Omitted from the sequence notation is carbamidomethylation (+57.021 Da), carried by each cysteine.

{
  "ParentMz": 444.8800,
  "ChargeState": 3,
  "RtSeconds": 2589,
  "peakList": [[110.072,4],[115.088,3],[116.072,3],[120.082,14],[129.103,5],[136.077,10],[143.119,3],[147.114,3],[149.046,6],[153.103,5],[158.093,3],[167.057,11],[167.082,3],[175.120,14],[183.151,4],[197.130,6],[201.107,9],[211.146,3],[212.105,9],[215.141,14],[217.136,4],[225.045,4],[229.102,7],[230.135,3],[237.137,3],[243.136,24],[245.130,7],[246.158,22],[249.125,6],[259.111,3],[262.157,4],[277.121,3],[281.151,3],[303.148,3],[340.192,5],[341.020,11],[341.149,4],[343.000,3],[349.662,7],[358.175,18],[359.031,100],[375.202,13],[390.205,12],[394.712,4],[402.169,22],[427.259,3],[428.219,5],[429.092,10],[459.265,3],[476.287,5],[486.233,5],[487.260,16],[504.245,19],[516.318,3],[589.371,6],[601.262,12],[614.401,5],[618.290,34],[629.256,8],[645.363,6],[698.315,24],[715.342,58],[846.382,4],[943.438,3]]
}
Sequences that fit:
1. IEFPMPNEEAR [high]
Chemical formula: C58H89N15O19S | Error: +0.1 ppm | Explained intensity: 43% | Bonds covered: 8 of 10 | From protein: 26S proteasome regulatory subunit 6A (PSMC3, P17980) | Position in protein: 352-362 | Species: Homo sapiens | Order not shown by the fragments: I1-E2, P6-N7
Ion assignments:
120.08	F immonium
158.09	y1-17
175.12	y1
201.11	int. PM-28
212.11	int. PN
215.14	a2
217.14	int. FP-28
229.10	int. PM
243.14	b2
245.13	int. FP
246.16	y2
249.13	int. EF-28
259.11	int. EF-18
277.12	int. EF
341.15	int. PNE
349.66	y6-17(2+)
358.18	y6(2+)
375.20	y3
390.21	b3
459.27	a4
486.23	y4-18
487.26	b4
504.25	y4
601.26	y5-17
698.32	y6-17
846.38	y7
943.44	y8

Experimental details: Sample source (organism): Homo sapiens. For digestion, trypsin was used. Precursors were fragmented using HCD.